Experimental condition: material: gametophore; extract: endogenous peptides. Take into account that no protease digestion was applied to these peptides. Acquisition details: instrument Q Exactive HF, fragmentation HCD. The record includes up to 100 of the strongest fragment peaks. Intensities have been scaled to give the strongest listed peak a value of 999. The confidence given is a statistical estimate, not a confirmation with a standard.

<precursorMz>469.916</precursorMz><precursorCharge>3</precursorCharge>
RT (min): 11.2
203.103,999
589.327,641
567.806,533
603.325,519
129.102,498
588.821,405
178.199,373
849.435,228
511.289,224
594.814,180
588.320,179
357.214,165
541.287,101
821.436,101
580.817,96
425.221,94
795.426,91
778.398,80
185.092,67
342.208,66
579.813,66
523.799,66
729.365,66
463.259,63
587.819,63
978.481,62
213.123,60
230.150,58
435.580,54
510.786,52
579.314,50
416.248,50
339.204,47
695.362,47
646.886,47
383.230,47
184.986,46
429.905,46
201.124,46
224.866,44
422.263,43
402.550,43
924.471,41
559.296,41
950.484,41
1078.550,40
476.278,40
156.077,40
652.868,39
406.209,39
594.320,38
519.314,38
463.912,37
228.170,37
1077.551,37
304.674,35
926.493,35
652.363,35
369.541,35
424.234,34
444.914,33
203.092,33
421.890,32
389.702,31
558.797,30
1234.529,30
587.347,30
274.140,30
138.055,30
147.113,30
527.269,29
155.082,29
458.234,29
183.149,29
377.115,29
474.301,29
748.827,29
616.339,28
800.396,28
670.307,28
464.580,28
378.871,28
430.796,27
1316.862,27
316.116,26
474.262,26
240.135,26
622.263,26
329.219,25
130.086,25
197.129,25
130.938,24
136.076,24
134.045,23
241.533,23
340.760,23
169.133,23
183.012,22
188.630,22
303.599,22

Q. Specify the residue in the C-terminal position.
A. Serine [S].

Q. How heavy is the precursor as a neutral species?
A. 1406.726 Da, i.e. (m/z − 1.00728) × 3.

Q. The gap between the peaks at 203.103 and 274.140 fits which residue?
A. For a gap of 71.037, the match is alanine (A), with residue mass 71.037.

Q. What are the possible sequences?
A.
- KVEPGPAGRQNAPS - 99%

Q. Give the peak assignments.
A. y2 = 203.103; y3 = 274.140; y7 = 729.365; y8 = 800.396; b2 = 228.170; b3 = 357.214; b5 = 511.289; b6^2 = 304.674; b10^2 = 510.786; b11^2 = 567.806; b12^2 = 603.325; y2-H2O = 185.092; b3-H2O = 339.204; b11-H2O^2 = 558.797; b11-NH3^2 = 559.296; b12-H2O^2 = 594.320; b12-NH3^2 = 594.814; a3 = 329.219; prec-H2O^3 = 463.912

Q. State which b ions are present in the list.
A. b2, b3, b5, b6, b10, b11 and b12.

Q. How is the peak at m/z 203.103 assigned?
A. The signal at m/z 203.103 corresponds to y2, namely the last 2 residues (PS), charge 1+.

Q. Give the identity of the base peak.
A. The signal at m/z 203.103 is annotated y2: the last 2 residues (PS), charge 1+.